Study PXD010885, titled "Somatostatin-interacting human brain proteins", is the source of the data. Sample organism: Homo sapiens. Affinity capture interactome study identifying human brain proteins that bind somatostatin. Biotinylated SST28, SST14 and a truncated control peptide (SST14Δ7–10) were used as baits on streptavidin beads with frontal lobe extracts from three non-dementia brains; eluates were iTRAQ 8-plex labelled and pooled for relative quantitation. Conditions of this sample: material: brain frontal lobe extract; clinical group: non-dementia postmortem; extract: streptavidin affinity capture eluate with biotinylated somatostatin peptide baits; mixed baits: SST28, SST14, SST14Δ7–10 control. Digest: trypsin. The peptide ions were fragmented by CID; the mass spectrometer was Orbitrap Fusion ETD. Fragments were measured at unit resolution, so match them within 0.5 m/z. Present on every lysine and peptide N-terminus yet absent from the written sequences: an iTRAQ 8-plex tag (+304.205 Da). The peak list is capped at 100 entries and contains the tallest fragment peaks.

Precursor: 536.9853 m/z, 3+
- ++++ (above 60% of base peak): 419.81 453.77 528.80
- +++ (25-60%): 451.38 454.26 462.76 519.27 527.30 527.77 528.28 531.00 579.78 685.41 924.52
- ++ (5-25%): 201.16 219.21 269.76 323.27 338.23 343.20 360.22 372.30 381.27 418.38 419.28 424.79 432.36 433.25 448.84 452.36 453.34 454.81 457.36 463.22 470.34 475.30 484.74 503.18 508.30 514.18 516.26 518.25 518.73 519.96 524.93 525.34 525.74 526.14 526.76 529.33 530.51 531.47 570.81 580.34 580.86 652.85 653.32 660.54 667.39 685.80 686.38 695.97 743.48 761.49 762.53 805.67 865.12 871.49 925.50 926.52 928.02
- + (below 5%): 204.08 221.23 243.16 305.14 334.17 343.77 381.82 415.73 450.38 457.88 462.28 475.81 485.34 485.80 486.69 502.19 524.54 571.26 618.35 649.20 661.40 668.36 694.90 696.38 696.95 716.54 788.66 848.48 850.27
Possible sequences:
* LIETYFSK [0.99]
Modified residues: only the fixed ones
Precursor error: -2.7 ppm
Bonds covered: 5 of 7
Protein's organism: Homo sapiens
Measured neutral mass: 1607.934 Da
Matched peaks:
343.20 y3++
418.38 b1
451.38 y1
452.36 y1 iso1
453.77 b5-H2O++
462.76 b5++
475.30 y5++
527.30 b6-H2O++
570.81 b7-H2O++
579.78 b7++
667.39 y3-H2O
685.41 y3
743.48 b4-H2O
761.49 b4
762.53 b4 iso1
848.48 y4
924.52 b5
925.50 b5 iso1